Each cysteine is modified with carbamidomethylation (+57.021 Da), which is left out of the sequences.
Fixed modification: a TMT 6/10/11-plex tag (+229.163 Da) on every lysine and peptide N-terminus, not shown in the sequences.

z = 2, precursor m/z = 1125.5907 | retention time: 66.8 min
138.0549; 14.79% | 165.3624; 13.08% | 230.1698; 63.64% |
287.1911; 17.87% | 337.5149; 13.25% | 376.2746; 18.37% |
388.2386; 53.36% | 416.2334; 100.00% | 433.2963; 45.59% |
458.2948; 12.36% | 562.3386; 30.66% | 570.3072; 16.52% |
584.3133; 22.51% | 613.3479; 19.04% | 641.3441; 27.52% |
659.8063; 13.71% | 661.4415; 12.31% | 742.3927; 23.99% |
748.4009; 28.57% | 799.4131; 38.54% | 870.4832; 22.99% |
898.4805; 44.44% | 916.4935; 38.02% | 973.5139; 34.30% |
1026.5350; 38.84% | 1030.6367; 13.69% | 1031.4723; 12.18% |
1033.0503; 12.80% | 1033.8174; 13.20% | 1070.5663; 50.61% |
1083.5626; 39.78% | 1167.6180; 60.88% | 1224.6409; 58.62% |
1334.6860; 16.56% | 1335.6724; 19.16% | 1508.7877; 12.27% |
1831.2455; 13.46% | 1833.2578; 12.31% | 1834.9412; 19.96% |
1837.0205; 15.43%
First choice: GEPGATGVQGPPGPAGEEGK
ID confidence: 99%
Chemical formula: C91[13C]8H158N24[15N]2O33
Share of listed intensity explained: 85%
Bonds covered: 16 of 19
Protein match: Collagen alpha-1(I) chain (Col1a1, P11087)
Protein positions: 438-457
Order not shown by the fragments: P3-G4, P14-A15, G16-E17
Labelled peaks: 230.1698 is tag ion, 287.1911 is b1+, 376.2746 is y1+, 388.2386 is a2+, 416.2334 is b2+, 433.2963 is y2+, 562.3386 is y3+, 570.3072 is b4+, 584.3133 is y10++, 613.3479 is a5+, 641.3441 is b5+, 742.3927 is b6+, 748.4009 is y5+, 799.4131 is b7+, 870.4832 is a8+, 898.4805 is b8+, 916.4935 is y7+, 973.5139 is y8+, 1026.5350 is b9+, 1070.5663 is y9+, 1083.5626 is b10+, 1167.6180 is y10+, 1224.6409 is y11+, 1334.6860 is b13+, 1335.6724 is y12-NH3+, 1508.7877 is y14+, 1834.9412 is y18+

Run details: The origin of the sample is Mus musculus. Sample details: material: primary lung fibroblasts; tmt channels: control, hypoosmotic, hyperosmotic, low temperature, high temperature (duplicates) mixed in one run. Digested with trypsin. These are HCD spectra acquired on Q Exactive.